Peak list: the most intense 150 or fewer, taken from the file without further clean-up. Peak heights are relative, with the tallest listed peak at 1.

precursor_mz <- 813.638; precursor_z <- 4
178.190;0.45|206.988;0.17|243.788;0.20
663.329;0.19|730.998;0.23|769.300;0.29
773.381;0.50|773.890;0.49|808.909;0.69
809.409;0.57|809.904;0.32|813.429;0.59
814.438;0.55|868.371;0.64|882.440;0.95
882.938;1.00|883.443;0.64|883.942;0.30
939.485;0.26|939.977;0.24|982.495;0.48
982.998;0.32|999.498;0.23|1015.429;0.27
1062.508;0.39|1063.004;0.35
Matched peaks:
mz,ion
773.381,y12^2+
808.909,y13^2+ +A
882.440,y14^2+ +F
982.495,y16^2+ +SL
1062.508,y17^2+ +C(cam)
769.300,b7
868.371,b8 +V
1015.429,b9 +F
809.409,y13^2+ isotope
809.904,y13^2+ 2nd isotope
882.938,y14^2+ isotope
883.443,y14^2+ 2nd isotope
883.942,y14^2+ 3rd isotope
982.998,y16^2+ isotope
1063.004,y17^2+ isotope
Match: NC(cam)HAGTQVFLC(cam)SLFAPVC(cam)LDRPIYPC(cam)R
Estimated confidence: 0.90
Modified residues: carbamidomethylation on C2, carbamidomethylation on C11, carbamidomethylation on C18 and carbamidomethylation on C26
Calculated monoisotopic mass: 3250.5297 Da
Matched intensity: 68%
Taxon: Homo sapiens
Measured neutral mass: 3250.523 Da
Residues the ladder does not order: N1-Q7, S12-L13, P16-R27

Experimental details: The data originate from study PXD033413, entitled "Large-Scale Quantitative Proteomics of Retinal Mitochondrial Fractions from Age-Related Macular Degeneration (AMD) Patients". Sample source (organism): Homo sapiens. Sample conditions: material: retinal pigment epithelium, organelle-enriched fraction; clinical group: early AMD (Minnesota Grading System stage 2). The proteins underwent trypsin digestion. The instrument was Orbitrap Fusion Lumos.